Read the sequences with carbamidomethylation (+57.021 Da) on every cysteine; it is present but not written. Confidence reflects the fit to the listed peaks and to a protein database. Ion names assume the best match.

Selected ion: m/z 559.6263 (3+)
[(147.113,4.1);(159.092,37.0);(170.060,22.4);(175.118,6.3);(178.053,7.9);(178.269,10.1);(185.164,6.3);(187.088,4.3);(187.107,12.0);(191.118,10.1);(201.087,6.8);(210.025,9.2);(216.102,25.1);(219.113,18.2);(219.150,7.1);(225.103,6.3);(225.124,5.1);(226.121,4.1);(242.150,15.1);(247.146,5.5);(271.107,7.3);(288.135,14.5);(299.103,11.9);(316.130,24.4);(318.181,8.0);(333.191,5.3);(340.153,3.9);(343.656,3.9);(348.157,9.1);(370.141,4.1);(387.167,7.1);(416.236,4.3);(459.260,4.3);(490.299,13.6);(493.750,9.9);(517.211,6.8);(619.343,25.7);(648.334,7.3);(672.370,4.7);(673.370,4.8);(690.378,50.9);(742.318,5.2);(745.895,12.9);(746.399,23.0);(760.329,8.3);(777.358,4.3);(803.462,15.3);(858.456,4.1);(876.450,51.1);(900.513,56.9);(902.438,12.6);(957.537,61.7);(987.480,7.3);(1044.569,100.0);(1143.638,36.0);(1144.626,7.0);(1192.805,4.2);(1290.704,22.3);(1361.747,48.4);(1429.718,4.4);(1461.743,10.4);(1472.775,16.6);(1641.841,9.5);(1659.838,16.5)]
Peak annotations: 147.11 y1, 159.09 imm W, 187.11 VS internal, 191.12 AF-CO internal, 201.09 EA internal, 219.11 AF internal, 219.15 FV-CO internal, 247.15 FV internal, 288.14 a2, 316.13 b2, 318.18 AFV internal, 348.16 EAF internal, 387.17 b3, 490.30 y4, 619.34 y5, 672.37 y6-H2O, 690.38 y6, 745.90 y14(2+), 746.40 y14(2+) iso1, 777.36 b7, 803.46 y7, 900.51 y8, 957.54 y9, 1044.57 y10, 1143.64 y11, 1290.70 y12, 1361.75 y13, 1472.78 y14-H2O
Possible sequences:
1. WEAFVSGPLAETNKK [confident, 99%]
Formula: C77H117N19O23
Monoisotopic mass: 1675.8570 Da
Precursor error: +0.1 ppm
Matched intensity: 66%
Protein: Serine/threonine-protein phosphatase 6 regulatory subunit 1 (Ppp6r1, Q7TSI3)
Location: 502-516
Organism: Mus musculus

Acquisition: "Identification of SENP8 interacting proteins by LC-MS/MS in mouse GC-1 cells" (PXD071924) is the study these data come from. Species sampled: Mus musculus. Conditions of this sample: strain: GC-1 spermatogonial cell line; material: cell lysate; extract: anti-Flag immunoprecipitation, in-gel digest. The protease used was trypsin. Data were collected on Orbitrap Fusion Lumos. The software merged each recognised isotope cluster into one peak at charge 1.